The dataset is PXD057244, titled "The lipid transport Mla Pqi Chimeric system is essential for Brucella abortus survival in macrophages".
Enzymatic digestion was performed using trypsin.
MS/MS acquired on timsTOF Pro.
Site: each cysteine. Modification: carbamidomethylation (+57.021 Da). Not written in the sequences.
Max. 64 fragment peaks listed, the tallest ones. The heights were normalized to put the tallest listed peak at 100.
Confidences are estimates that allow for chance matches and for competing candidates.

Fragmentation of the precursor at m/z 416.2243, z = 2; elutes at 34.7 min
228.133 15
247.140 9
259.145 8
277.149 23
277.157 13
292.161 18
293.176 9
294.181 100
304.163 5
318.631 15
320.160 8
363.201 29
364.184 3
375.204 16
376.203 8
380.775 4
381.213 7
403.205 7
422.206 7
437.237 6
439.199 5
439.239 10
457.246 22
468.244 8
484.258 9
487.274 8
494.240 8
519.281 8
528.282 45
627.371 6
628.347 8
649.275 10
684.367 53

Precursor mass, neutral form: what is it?
Computed: 830.434 Da. Method: (m/z − 1.00728) × 2.

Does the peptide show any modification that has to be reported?
Nope.

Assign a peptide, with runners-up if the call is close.
FGVAYKF (prob. 98%)

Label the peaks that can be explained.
[(228.133, "int GVA"), (277.157, "y_2-NH3"), (294.181, "y_2"), (304.163, "b_3"), (363.201, "int AYK"), (375.204, "b_4"), (457.246, "y_3"), (528.282, "y_4"), (684.367, "y_6")]